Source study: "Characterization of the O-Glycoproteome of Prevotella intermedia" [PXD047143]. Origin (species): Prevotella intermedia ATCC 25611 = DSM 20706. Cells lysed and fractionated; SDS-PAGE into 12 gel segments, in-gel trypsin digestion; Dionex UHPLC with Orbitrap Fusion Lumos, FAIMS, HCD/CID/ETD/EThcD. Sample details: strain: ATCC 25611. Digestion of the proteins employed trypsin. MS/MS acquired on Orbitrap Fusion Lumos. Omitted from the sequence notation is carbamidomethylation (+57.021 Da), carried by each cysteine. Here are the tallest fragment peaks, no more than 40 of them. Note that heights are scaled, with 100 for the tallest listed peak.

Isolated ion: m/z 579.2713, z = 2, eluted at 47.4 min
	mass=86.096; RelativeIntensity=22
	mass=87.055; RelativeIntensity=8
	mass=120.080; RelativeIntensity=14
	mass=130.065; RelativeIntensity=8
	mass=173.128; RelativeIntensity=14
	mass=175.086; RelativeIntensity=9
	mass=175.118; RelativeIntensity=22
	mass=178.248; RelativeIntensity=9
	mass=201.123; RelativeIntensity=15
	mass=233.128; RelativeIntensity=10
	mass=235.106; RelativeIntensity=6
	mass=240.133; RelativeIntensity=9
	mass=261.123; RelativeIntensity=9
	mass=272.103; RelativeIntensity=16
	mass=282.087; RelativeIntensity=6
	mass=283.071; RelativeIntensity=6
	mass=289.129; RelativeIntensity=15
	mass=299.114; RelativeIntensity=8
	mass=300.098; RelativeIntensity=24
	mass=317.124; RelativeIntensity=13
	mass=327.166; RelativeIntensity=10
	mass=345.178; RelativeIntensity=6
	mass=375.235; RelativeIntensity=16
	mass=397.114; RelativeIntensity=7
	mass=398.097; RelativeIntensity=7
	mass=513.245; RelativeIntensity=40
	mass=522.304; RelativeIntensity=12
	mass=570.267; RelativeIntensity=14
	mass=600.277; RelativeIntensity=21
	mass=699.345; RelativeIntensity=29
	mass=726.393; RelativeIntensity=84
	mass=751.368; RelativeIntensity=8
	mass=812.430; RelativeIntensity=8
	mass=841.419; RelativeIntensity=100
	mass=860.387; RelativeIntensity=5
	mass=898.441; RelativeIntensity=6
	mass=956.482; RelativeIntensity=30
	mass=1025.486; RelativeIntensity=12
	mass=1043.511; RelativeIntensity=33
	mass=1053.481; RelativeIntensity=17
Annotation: 86.096: L/I immonium, 87.055: a1, 120.080: F immonium, 173.128: internal SL-CO, 175.118: y1, 201.123: internal SL, 235.106: internal FS, 289.129: a2, 299.114: b2-H2O, 300.098: b2-NH3, 317.124: b2, 375.235: y3, 513.245: y8-H2O++, 522.304: y4, 570.267: p-H2O++, 726.393: y6, 841.419: y7, 1025.486: y8-H2O
Top hit: NW[+15.9949]DFGFSLR - likely
Observed mass: 1156.528 Da